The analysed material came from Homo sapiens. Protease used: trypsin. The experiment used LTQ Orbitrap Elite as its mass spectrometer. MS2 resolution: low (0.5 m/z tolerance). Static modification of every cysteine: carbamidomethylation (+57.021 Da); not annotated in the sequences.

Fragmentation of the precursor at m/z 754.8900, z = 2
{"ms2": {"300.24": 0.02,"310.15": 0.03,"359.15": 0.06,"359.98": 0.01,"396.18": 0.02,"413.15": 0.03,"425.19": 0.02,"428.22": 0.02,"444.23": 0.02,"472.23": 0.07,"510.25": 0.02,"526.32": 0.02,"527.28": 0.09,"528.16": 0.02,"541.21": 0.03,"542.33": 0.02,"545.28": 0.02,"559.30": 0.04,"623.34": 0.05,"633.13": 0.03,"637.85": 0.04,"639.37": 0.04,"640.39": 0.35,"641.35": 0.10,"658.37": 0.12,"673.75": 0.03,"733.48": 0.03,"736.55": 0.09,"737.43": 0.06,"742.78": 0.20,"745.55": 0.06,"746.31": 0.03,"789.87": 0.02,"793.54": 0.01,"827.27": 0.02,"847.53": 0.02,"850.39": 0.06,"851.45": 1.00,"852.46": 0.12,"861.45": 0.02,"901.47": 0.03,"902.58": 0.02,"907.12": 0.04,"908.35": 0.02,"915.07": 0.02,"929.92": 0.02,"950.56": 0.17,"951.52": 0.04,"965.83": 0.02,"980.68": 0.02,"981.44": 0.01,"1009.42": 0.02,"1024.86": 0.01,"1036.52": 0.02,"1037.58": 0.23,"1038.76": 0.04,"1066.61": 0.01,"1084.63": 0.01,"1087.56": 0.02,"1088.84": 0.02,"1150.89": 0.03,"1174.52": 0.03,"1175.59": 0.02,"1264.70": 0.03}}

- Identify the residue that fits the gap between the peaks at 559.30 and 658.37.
  For a gap of 99.07, the match is valine (V), with residue mass 99.07.

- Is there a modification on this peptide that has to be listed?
  Yes, this peptide carries a heavy SILAC label on R13.

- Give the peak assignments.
  310.15	y2
359.15	b3
359.98	b3 isotope
425.19	y3
444.23	a4
472.23	b4
541.21	b5-H2O
559.30	b5
639.37	y5
640.39	b6-H2O
658.37	b6
851.45	y7
950.56	y8
951.52	y8 isotope
1037.58	y9
1038.76	y9 isotope
1066.61	b10-H2O
1084.63	b10
1264.70	y11

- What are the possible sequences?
  1. MINLSVPDTIDER[+6.0201], very strong

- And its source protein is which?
  Plastin-2 (LCP1, P13796), residues 166 to 178 (other genes whose proteins hold it: 1).